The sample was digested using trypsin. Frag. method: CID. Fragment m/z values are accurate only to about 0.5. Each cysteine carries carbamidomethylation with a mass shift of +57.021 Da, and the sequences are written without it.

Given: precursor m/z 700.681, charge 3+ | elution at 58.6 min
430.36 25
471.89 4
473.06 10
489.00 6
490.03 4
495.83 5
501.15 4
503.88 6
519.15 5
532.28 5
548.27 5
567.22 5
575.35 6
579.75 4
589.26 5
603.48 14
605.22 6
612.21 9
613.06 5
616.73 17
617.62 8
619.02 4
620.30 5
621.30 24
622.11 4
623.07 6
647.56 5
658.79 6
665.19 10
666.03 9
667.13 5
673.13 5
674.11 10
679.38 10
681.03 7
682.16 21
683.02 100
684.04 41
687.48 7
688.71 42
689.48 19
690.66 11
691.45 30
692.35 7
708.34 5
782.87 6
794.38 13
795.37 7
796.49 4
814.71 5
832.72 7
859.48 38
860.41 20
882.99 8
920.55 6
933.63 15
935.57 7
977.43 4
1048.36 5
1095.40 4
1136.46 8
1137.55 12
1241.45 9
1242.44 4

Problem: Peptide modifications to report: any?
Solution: Yes, modified as follows: oxidation on M11.

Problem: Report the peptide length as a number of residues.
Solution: It has 19 residues.

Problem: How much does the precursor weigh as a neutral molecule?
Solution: That works out to 2099.021 Da: (m/z − 1.00728) × 3.

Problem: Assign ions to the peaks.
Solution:
| m/z | ion |
|---|---|
| 473.06 | y4 |
| 691.45 | y6 +FA |
| 859.48 | y8 +PA |
| 430.36 | y8^2 |
| 503.88 | y9^2 +M[Oxidation] |
| 532.28 | y10^2 +G |
| 782.87 | y14^2 |
| 882.99 | y16^2 +TV |
| 933.63 | y17^2 +T |
| 1241.45 | b11 |
| 621.30 | b11^2 |
| 920.55 | b17^2 |
| 612.21 | b11-H2O^2 |
| 692.35 | y6 isotope |
| 860.41 | y8 isotope |
| 1242.44 | b11 isotope |

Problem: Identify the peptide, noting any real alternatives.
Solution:
1. FSTTVKDEEGM[Oxidation]PAFALVNK, probability 99%